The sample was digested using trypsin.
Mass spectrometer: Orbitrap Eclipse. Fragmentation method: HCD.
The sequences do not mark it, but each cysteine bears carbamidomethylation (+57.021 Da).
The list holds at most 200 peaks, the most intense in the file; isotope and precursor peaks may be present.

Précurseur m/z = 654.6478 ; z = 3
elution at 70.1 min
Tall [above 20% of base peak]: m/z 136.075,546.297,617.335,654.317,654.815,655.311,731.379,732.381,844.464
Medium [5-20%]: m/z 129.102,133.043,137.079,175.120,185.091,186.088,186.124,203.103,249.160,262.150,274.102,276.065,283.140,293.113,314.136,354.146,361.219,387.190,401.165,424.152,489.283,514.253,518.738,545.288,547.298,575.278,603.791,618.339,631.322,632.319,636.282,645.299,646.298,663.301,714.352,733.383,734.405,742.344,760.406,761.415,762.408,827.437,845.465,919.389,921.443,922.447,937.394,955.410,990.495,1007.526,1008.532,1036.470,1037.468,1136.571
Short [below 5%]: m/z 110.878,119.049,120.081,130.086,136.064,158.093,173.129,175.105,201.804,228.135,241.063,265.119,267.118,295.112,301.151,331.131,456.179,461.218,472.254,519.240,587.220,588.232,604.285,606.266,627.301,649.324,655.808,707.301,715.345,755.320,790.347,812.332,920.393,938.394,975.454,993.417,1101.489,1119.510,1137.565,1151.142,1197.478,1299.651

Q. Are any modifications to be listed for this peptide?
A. No modification to report.

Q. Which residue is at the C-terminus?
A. R, that is, arginine.

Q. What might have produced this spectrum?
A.
* TTESIMYEYINAGQVSR: very strong

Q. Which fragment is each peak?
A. 136.075 -> immonium Y; 137.079 -> immonium Y isotope; 158.093 -> y1-NH3; 175.105 -> a2; 175.120 -> y1; 185.091 -> b2-H2O; 186.088 -> int(NA); 203.103 -> b2; 228.135 -> int(IN); 262.150 -> y2; 265.119 -> int(YE-CO); 267.118 -> int(MY-CO); 293.113 -> int(YE); 295.112 -> int(MY); 314.136 -> b3-H2O; 361.219 -> y3; 401.165 -> b4-H2O; 424.152 -> int(MYE); 456.179 -> int(YEY); 472.254 -> y4-NH3; 489.283 -> y4; 514.253 -> b5-H2O; 546.297 -> y5; 547.298 -> y5 isotope; 587.220 -> int(MYEY); 617.335 -> y6; 618.339 -> y6 isotope; 645.299 -> b6-H2O; 646.298 -> b6-H2O isotope; 663.301 -> b6; 714.352 -> y7-NH3; 731.379 -> y7; 732.381 -> y7 isotope; 733.383 -> y7 2nd isotope; 827.437 -> y8-NH3; 844.464 -> y8; 845.465 -> y8 isotope; 937.394 -> b8-H2O; 938.394 -> b8-H2O isotope; 955.410 -> b8; 990.495 -> y9-NH3; 1007.526 -> y9; 1008.532 -> y9 isotope; 1136.571 -> y10; 1137.565 -> y10 isotope